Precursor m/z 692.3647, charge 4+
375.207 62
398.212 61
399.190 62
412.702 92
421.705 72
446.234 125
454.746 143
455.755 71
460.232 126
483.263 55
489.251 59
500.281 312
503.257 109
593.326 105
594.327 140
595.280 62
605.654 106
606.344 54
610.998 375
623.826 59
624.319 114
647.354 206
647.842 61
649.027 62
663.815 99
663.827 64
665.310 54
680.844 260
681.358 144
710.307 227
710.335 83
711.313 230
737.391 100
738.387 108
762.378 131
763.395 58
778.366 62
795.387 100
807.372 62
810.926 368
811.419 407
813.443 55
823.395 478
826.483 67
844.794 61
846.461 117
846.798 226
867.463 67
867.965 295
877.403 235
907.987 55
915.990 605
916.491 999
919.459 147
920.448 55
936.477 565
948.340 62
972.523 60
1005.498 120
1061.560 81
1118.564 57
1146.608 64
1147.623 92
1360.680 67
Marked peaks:
500.281: y4+
647.354: y5+ +F
762.378: y6+ +D
877.403: y7+ +D
1005.498: y8+ +K
503.257: y8++
1118.564: y9+ +L
623.826: y10++ +Q
1360.680: y11+ +N
680.844: y11++
737.391: y12++ +L
810.926: y13++ +F
867.463: y14++ +L
915.990: y15++ +P
610.998: y15+++
972.523: y16++ +L
846.461: y21+++
710.307: b6+
823.395: b7+ +L
936.477: b8+ +L
1146.608: b10+ +PL
483.263: y4-NH3+
919.459: b8-NH3+
460.232: b8-NH3++
846.798: y21+++ M+1
916.491: y15++ M+1
Proposed peptide: DNTLEHLLPLFLNQLKDDFPEVR (secure)
PTMs: none
Chemical formula: C126H196N32O38
Intensity explained: 62%
Cleavages seen: 15 of 22
Measured neutral mass: 2765.430 Da
Order not fixed by the main ion series: D1-N2, T3-H6, P20-R23

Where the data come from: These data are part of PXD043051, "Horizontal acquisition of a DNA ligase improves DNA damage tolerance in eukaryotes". The analysed material came from Adineta vaga. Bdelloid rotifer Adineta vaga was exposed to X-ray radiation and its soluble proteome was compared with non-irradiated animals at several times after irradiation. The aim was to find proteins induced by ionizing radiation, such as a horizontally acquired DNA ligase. Recorded for this sample: material: whole animal soluble protein extract. The proteins underwent trypsin digestion. Note that the instrument was timsTOF Pro.